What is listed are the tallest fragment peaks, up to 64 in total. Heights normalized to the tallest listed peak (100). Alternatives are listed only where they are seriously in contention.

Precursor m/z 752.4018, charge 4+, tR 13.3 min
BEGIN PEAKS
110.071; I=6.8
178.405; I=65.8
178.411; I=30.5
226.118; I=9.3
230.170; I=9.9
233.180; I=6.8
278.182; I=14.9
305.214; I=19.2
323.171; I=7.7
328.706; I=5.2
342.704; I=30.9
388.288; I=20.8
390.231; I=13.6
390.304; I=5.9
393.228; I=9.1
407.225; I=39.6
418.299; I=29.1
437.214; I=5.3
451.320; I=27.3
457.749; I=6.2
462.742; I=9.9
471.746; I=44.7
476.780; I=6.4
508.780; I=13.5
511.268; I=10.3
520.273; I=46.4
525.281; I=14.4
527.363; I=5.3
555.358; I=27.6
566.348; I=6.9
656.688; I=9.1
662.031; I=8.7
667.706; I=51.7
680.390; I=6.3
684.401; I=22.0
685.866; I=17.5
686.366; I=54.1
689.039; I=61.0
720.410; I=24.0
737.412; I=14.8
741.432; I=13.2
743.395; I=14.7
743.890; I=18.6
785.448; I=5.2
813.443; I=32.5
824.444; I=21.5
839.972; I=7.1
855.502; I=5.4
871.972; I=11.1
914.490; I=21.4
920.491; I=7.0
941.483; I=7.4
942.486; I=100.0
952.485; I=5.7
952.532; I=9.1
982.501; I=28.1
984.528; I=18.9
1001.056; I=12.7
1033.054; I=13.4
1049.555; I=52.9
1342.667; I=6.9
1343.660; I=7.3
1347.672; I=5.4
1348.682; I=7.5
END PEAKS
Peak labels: {"451.32": "y1 +K[TMTpro]", "566.35": "y2 +D", "680.39": "y3 +N", "737.41": "y4 +G", "824.44": "y5 +S", "1049.56": "y7 +PQ", "525.28": "y7^2+", "741.43": "y8^2+ +K[TMTpro]", "871.97": "y10^2+ +NM[Oxidation]", "984.53": "y12^2+ +PQ", "656.69": "y12^3+", "1033.05": "y13^2+ +P", "689.04": "y13^3+", "418.30": "b1 +[TMTpro]-L", "555.36": "b2 +H", "278.18": "b2^2+", "684.40": "b3 +E", "342.70": "b3^2+", "813.44": "b4 +E", "407.23": "b4^2+", "942.49": "b5 +E", "471.75": "b5^2+", "520.27": "b6^2+ +P", "839.97": "y10-CH4SO^2+", "952.53": "y12-CH4SO^2+", "1001.06": "y13-CH4SO^2+", "462.74": "b5-H2O^2+", "511.27": "b6-H2O^2+", "390.30": "a1", "527.36": "a2", "785.45": "a4", "914.49": "a5", "226.12": "int. PQ", "323.17": "int. PPQ", "437.21": "int. PPQN", "110.07": "imm(H)", "305.21": "intact tag"}
Candidates:
- [TMTpro]-LHEEEPPQNM[Oxidation]K[TMTpro]PQSGNDK[TMTpro] - almost certain
PTMs: a TMTpro tag on the N-terminus, oxidation on M10, a TMTpro tag on K11 and a TMTpro tag on K18; Formula: C110[13C]21H211N29[15N]6O42S; Error: +2.7 ppm; Explained intensity: 63%; Bonds covered: 14 of 17

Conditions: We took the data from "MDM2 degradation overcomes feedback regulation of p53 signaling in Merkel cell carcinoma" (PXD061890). Sample source (organism): Homo sapiens. Cells lysed in 8 M urea/EPPS, reduced (TCEP), alkylated (iodoacetamide), methanol-chloroform precipitated, trypsin digested, TMT labelled and fractionated; analysed on Orbitrap Fusion Lumos. The peptides come from proteins digested with trypsin. Instrument and fragmentation method: Orbitrap Fusion Lumos, HCD.